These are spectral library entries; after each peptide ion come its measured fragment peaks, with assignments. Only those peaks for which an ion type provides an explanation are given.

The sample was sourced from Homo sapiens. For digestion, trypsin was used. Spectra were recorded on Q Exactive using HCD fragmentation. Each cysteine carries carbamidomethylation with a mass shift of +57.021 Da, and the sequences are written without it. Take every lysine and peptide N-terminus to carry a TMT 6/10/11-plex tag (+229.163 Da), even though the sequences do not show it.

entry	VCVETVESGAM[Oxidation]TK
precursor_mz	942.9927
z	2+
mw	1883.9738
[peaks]
230.1706=578 <intact tag>
301.2443=171 <a1>
329.2388=190 <b1>
376.2761=313 <y1>
460.2979=59 <y2-NH3>
461.2763=50 <a2>
477.3246=110 <y2>
489.2704=207 <b2>
588.3378=118 <b3>
631.3953=60 <y4-CH4SO>
688.4204=76 <y5-CH4SO>
717.3807=182 <b4>
775.4510=151 <y6-CH4SO>
818.4305=161 <b5>
899.4962=53 <b6-H2O>
904.4929=112 <y7-CH4SO>
910.9965=999 <prec-CH4SO++>
917.4988=120 <b6>
1046.5417=123 <b7>
1104.6187=78 <y9-CH4SO>
1105.5813=52 <a8>
1133.5754=64 <b8>
1190.5970=53 <b9>
1233.6488=90 <y10-CH4SO>
1261.6344=69 <b10>
Probability correct: 99%

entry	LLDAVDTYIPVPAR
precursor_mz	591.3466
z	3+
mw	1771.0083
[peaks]
136.0760=594 <imm. Y>
169.0975=69 <int PA>
169.1339=120 <int PV-CO>
175.1194=226 <y1>
197.1291=82 <int PV>
230.1706=183 <intact tag>
326.1825=274 <y3-NH3>
343.2098=270 <y3>
343.2545=87 <b1>
456.3396=77 <b2>
539.3312=999 <y5>
571.3662=409 <b3>
642.4035=505 <b4>
652.4129=149 <y6>
741.4725=204 <b5>
856.4991=344 <b6>
939.5381=221 <b7-H2O>
957.5488=163 <b7>
Probability correct: 99%